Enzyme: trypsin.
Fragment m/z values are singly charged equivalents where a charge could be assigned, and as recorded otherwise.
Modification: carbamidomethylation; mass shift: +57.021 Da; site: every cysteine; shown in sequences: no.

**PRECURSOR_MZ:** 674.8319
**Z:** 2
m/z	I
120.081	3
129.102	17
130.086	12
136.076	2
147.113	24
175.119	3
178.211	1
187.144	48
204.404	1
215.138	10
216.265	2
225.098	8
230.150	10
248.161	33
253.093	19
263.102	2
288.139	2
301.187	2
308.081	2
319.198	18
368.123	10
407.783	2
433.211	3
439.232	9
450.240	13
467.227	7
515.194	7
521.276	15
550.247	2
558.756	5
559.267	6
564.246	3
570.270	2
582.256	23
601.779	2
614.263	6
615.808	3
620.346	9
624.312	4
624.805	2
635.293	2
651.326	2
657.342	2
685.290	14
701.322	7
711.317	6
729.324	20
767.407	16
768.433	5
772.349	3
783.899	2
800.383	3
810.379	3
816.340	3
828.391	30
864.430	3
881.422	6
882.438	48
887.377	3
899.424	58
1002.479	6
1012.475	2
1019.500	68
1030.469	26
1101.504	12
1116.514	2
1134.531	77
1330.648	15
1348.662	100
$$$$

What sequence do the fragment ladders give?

Precursor: m/z 674.8319; charge: 2+; neutral mass: 1347.649 Da.

Stepping through the y ions from the C-terminus, beginning from water plus a proton (19.018):
y1 147.113: +128.095 = K
y2 248.161: +101.048 = T
y3 319.198: +71.037 = A
y4 450.240: +131.042 = M
y5 521.276: +71.036 = A
y6 620.346: +99.070 = V
y7 767.407: +147.061 = F
y8 882.438: +115.031 = D
y9 1019.500: +137.062 = H
y10 1134.531: +115.031 = D
MH+ - last y ion: 214.13 = perhaps L/I + T (order unknown)

Series: b; read from: N-terminus; start: a proton (1.007):
b2 215.138: +214.131 = perhaps L/I + T (order unknown)
b4 467.227: +252.089 = perhaps D + H (order unknown)
b5 582.256: +115.029 = D
b6 729.324: +147.068 = F
b7 828.391: +99.067 = V
b8 899.424: +71.033 = A
b9 1030.469: +131.045 = M
b10 1101.504: +71.035 = A
Going from the last b ion to the whole peptide (MH+ minus water): 229.14 = perhaps K + T (order unknown)

From these steps alone: {214.131}DHDFVAMATK.

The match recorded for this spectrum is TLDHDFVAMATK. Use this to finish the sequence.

TL accounts for the 214.131 gap (calc. 214.132).
Total: 1347.649 Da calculated, 1347.649 Da from the precursor.

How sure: near certain
Assigned peaks: 147.113 (y1); 248.161 (y2); 319.198 (y3); 450.240 (y4); 521.276 (y5); 620.346 (y6); 767.407 (y7); 882.438 (y8); 1019.500 (y9); 1134.531 (y10); 624.312 (y11++); 215.138 (b2); 467.227 (b4); 582.256 (b5); 729.324 (b6); 828.391 (b7); 899.424 (b8); 1030.469 (b9); 1101.504 (b10); 601.779 (b11++); 129.102 (y1-H2O); 130.086 (y1-NH3); 230.150 (y2-H2O); 301.187 (y3-H2O); 433.211 (y4-NH3); 864.430 (y8-H2O); 1002.479 (y9-NH3); 1116.514 (y10-H2O); 558.756 (y10-H2O++); 564.246 (b5-H2O); 711.317 (b6-H2O); 810.379 (b7-H2O); 881.422 (b8-H2O); 187.144 (a2); 439.232 (a4); 701.322 (a6); 1348.662 (precursor); 225.098 (DH-CO internal); 253.093 (DH internal); 263.102 (DF internal); 368.123 (DHD internal); 120.081 (immonium F)